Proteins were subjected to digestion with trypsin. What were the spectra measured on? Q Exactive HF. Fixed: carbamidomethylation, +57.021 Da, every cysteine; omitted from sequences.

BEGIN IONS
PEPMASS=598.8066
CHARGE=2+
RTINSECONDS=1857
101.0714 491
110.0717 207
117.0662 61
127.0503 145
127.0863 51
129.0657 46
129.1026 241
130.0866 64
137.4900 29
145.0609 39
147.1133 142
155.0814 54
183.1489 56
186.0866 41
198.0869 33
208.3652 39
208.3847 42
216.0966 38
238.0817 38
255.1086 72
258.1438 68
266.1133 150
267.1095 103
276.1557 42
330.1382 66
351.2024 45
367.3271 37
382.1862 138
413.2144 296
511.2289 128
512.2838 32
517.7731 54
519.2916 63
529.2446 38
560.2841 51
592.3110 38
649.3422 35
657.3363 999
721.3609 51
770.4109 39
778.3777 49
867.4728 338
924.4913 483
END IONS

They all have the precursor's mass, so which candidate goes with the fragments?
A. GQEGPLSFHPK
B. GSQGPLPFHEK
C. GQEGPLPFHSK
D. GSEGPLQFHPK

Best fit: B
Matched b and y ions per candidate: 2 for A, 9 for B, 2 for C and 2 for D.

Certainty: 0.99
Labelled peaks: 101.0714 imm Q | 110.0717 imm H | 117.0662 a2 | 127.0503 b2-H2O | 127.0863 internal GP-CO | 129.1026 y1-H2O | 130.0866 y1-NH3 | 145.0609 b2 | 147.1133 y1 | 155.0814 internal GP | 186.0866 internal QG | 198.0869 internal SQ-H2O | 216.0966 internal SQ | 255.1086 b3-H2O | 258.1438 y2-H2O | 267.1095 internal HE | 276.1557 y2 | 330.1382 b4 | 382.1862 internal PFH | 413.2144 y3 | 511.2289 internal PFHE | 517.7731 y9-H2O²⁺ | 560.2841 y4 | 657.3363 y5 | 867.4728 y7 | 924.4913 y8